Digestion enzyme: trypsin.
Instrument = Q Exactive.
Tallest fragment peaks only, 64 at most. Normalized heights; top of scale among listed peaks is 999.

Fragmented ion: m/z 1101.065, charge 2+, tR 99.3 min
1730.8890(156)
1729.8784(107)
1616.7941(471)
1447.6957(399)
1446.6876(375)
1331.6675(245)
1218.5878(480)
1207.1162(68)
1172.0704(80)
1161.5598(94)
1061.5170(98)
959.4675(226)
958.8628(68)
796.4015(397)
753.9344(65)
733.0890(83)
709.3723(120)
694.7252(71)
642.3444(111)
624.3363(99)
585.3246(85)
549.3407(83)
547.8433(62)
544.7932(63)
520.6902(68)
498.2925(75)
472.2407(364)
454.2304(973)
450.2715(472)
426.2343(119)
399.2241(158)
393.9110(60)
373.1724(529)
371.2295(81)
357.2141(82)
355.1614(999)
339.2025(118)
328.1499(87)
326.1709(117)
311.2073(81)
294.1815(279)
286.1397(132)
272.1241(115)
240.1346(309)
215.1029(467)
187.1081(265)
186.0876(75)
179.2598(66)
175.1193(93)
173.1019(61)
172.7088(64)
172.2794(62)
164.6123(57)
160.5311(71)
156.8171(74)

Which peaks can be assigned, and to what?
y2 +FK = 294.1815 | y4 +GV = 450.2715 | y5 +V = 549.3407 | y6 +C[Carbamidomethyl] = 709.3723 | y7 +S = 796.4015 | y8 +Y = 959.4675 | y10 +TT = 1161.5598 | y11 +G = 1218.5878 | y12 +L = 1331.6675 | y13 +D = 1446.6876 | y15 +GI = 1616.7941 | y16 +I = 1729.8784 | b2 +DV = 215.1029 | b3 +G = 272.1241 | b4 +T = 373.1724 | b5 +V = 472.2407 | b6 +I = 585.3246 | b7 +G = 642.3444 | b4-H2O = 355.1614 | b5-H2O = 454.2304 | b7-H2O = 624.3363 | a2 = 187.1081 | int GID = 286.1397 | int VGTV = 357.2141 | int GTVI = 371.2295 | int IGID = 399.2241 | y13 13C = 1447.6957 | y16 13C = 1730.8890

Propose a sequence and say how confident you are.
1. DVGTVIGIDLGTTYSC[Carbamidomethyl]VGVFK (confidence 99%)